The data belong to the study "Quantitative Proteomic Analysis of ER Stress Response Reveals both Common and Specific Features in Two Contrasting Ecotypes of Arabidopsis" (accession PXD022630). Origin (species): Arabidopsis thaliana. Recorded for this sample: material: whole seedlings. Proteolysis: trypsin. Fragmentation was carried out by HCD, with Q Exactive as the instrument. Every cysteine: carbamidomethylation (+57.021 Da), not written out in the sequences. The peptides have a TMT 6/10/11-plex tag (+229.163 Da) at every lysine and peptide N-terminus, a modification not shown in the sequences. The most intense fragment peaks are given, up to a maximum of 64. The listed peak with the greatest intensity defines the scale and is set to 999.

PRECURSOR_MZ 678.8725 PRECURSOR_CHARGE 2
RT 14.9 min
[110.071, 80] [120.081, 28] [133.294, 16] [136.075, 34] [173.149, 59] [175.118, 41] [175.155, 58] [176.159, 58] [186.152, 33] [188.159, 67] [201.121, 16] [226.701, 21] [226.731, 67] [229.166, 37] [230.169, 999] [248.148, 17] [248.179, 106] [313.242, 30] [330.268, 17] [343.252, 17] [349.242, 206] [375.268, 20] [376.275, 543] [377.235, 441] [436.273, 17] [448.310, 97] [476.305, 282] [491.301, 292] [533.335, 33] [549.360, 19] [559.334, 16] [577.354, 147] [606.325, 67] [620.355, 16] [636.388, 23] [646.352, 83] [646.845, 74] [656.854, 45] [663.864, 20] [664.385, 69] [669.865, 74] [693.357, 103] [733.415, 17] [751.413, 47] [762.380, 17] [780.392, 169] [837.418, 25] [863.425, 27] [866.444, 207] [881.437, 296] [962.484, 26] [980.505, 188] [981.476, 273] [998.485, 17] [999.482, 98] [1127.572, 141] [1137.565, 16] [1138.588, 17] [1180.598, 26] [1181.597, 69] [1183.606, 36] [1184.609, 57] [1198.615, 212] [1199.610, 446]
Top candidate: FVTSSDDK, very high
Modified residues: only the fixed ones
Elemental formula: C54[13C]8H99N11[15N]2O20
Theoretical neutral mass: 1355.7338 Da
Precursor mass error: -2.5 ppm
Matched intensity: 68%
Bonds covered: 7 of 7
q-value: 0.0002
Precursor neutral mass: 1355.730 Da
Order not shown by the fragments: none
Interpreted peaks: 120.081 is imm. F, 201.121 is VT internal, 230.169 is whole tag, 349.242 is a1, 376.275 is y1, 377.235 is b1, 448.310 is a2, 476.305 is b2, 491.301 is y2, 549.360 is a3, 559.334 is b3-H2O, 577.354 is b3, 606.325 is y3, 636.388 is a4, 664.385 is b4, 669.865 is precursor-H2O++, 693.357 is y4, 733.415 is b5-H2O, 751.413 is b5, 762.380 is y5-H2O, 780.392 is y5, 863.425 is y6-H2O, 866.444 is b6, 881.437 is y6, 962.484 is y7-H2O, 980.505 is y7, 981.476 is b7